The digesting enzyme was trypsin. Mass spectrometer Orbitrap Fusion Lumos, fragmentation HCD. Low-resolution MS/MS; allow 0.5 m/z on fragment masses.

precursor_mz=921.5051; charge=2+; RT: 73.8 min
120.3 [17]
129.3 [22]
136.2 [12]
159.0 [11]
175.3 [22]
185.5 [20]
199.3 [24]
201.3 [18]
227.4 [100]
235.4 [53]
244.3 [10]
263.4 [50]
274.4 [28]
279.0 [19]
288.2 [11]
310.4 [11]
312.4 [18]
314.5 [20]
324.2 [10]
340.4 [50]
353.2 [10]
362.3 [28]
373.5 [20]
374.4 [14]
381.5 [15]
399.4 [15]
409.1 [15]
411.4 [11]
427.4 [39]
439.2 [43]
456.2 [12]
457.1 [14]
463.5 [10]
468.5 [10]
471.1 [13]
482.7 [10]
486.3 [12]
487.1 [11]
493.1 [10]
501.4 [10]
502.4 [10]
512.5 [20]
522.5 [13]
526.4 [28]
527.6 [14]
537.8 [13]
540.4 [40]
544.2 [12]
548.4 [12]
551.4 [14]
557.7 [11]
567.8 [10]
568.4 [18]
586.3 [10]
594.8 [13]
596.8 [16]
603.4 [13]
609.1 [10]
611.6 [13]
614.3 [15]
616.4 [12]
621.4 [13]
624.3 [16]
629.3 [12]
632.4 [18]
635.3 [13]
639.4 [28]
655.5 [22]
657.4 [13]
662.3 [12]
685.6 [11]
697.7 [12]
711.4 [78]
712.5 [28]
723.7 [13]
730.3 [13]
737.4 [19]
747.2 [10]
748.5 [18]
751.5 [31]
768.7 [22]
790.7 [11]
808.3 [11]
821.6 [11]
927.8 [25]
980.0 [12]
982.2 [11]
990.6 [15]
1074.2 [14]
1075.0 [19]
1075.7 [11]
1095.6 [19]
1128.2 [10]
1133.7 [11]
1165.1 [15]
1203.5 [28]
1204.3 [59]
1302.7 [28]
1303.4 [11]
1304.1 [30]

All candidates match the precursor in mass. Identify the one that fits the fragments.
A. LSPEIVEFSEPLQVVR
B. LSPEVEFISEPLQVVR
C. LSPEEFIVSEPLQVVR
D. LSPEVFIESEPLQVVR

LSPEIVEFSEPLQVVR (A).

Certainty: 0.99
Labelled peaks:
175.3: y1
274.4: y2
373.5: y3
501.4: y4
711.4: y6
927.8: y8
1302.7: y11
201.3: b2
427.4: b4
540.4: b5
639.4: b6
768.7: b7
522.5: b5-H2O
621.4: b6-H2O
399.4: a4
512.5: a5
611.6: a6
120.3: imm F
712.5: y6 isotope